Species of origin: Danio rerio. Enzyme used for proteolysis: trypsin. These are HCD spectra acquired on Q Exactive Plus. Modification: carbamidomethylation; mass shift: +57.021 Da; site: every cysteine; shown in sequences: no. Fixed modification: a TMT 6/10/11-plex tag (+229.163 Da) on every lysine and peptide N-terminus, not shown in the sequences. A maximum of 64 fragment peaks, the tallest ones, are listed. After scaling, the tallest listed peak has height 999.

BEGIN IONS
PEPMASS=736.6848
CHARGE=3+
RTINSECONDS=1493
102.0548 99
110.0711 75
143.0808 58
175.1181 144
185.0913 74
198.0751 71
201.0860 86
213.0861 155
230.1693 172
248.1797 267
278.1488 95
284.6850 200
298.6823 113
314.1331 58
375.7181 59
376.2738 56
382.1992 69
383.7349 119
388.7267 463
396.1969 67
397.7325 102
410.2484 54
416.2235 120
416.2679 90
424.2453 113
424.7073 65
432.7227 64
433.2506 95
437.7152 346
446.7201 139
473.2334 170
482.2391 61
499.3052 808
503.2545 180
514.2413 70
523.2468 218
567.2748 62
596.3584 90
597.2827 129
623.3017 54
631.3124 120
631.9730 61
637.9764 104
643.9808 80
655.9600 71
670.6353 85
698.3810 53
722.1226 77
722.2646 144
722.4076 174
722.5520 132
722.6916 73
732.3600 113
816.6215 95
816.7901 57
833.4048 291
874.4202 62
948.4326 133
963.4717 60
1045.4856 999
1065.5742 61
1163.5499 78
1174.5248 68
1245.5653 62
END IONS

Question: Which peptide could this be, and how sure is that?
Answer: SVT(ph)PPTAAEPDTTQSGPSR
How sure: confident, 98%

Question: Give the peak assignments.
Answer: 102.0548 imm(E), 143.0808 int. AA, 175.1181 y1, 185.0913 int. PS, 201.0860 int. AE, 213.0861 int. PD, 230.1693 cleaved tag, 314.1331 int. PDT, 416.2235 y4, 416.2679 b2, 499.3052 b3-H3PO4, 503.2545 y5, 514.2413 y10-H2O 2+, 523.2468 y10 2+, 567.2748 int. PPTAAE, 596.3584 b4-H3PO4, 597.2827 b3, 631.3124 y6, 732.3600 y7, 833.4048 y8, 874.4202 b6-H2O, 948.4326 y9, 963.4717 b7, 1045.4856 y10, 1065.5742 b9-H3PO4, 1163.5499 b9, 1174.5248 y11, 1245.5653 y12

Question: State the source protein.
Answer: ATPase MORC2 (morc2, Q68EG7), residues 890 to 908.

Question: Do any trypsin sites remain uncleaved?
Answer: None.

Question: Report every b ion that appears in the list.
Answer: b2, b3, b7 and b9.

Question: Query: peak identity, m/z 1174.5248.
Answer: m/z 1174.5248, ion y11, the last 11 residues (EPDTTQSGPSR), charge 1+.